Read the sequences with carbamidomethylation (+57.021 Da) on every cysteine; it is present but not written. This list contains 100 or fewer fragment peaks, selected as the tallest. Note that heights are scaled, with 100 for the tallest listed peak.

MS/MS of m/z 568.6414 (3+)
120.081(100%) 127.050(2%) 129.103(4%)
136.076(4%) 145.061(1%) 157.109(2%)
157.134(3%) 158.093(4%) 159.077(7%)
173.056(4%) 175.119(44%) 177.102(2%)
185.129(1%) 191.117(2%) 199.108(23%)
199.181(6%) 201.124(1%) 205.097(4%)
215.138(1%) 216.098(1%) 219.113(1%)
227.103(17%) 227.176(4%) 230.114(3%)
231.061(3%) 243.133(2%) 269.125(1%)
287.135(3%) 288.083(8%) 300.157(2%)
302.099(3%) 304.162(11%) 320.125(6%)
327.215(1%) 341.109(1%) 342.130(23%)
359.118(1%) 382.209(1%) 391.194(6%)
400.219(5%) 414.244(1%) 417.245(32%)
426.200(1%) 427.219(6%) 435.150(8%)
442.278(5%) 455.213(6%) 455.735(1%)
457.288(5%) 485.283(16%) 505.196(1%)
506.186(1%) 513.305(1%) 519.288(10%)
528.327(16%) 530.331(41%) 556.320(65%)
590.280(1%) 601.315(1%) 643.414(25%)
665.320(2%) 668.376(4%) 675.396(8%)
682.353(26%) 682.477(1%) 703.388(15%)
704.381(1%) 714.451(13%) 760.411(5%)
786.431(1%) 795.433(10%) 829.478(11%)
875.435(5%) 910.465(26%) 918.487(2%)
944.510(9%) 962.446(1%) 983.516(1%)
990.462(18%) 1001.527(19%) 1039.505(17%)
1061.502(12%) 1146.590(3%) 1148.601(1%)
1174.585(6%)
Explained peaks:
y1 +R: 175.119
y2 +E: 304.162
y3 +L: 417.245
y4 +I: 530.331
y5 +L: 643.414
y6 +A: 714.451
y7 +D: 829.478
y8 +D: 944.510
y9 +G: 1001.527
y10 +F: 1148.601
b3 +RVA: 327.215
b4 +S: 414.244
b5 +A: 485.283
b6 +A: 556.320
b7 +F: 703.388
b8 +G: 760.411
b9 +D: 875.435
b10 +D: 990.462
b11 +A: 1061.502
b12 +L: 1174.585
y1-18: 157.109
y1-17: 158.093
y2-17: 287.135
y3-17: 400.219
y4-17: 513.305
y9-18: 983.516
y11-18(2+): 601.315
b2-17(2+): 120.081
a5: 457.288
a6: 528.327
a7: 675.396
a12: 1146.590
int(GD-28): 145.061
int(AL-28): 157.134
int(AS): 159.077
int(GD): 173.056
int(FG-28): 177.102
int(AL): 185.129
int(AF-28): 191.117
int(LI-28): 199.181
int(FG): 205.097
int(LE-28): 215.138
int(AF): 219.113
int(LI): 227.176
int(ASA): 230.114
int(DD): 231.061
int(LE): 243.133
int(GDD): 288.083
int(DAL): 300.157
int(DDA): 302.099
int(FGD): 320.125
int(GDDA): 359.118
int(FGDD): 435.150
Candidate sequences: {"RVASAAFGDDALILER": "99%"}
Modified residues: none
Elemental formula: C74H122N22O24
Calculated monoisotopic mass: 1702.9002 Da
Error: +1.3 ppm
Bonds covered: 13 of 15
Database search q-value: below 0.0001
Order not shown by the fragments: R1-A3

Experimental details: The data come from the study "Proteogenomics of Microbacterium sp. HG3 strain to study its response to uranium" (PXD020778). The sample was prepared from Microbacterium sp. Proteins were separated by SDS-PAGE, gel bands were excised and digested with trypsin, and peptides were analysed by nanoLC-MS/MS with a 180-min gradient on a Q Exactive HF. Recorded for this sample: strain: HG3. Proteins were digested with trypsin. Instrument of acquisition: Q Exactive HF.